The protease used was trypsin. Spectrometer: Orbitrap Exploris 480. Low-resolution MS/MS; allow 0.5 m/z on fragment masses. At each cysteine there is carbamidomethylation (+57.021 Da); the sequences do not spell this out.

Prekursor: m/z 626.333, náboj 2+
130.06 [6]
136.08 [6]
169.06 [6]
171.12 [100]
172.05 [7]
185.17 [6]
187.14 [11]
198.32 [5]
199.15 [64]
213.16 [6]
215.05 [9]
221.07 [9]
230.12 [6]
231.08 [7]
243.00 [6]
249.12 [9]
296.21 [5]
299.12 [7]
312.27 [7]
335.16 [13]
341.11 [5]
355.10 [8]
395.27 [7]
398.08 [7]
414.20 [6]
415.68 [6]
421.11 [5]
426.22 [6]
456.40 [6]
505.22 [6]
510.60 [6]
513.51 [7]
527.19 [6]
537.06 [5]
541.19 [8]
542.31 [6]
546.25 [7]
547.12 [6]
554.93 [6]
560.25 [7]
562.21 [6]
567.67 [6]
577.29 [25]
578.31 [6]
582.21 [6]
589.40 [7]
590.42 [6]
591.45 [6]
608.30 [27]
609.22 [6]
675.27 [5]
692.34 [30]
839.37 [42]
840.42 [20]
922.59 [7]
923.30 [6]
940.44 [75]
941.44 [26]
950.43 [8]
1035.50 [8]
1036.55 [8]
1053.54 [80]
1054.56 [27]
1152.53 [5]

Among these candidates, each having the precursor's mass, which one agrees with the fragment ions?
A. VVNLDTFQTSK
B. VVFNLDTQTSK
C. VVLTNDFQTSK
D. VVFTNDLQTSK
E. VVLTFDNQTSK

Option: E; peptide: VVLTFDNQTSK. Series b and y, matched ions: 9 for A, 6 for B, 9 for C, 6 for D and 12 for E.

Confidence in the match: 0.99
Matched peaks: 130.06 y1-NH3 | 171.12 a2 | 199.15 b2 | 312.27 b3 | 335.16 y3 | 395.27 b4-H2O | 577.29 y5 | 578.31 y5 13C | 692.34 y6 | 839.37 y7 | 840.42 y7 13C | 940.44 y8 | 941.44 y8 13C | 1035.50 y9-H2O | 1053.54 y9 | 1054.56 y9 13C | 1152.53 y10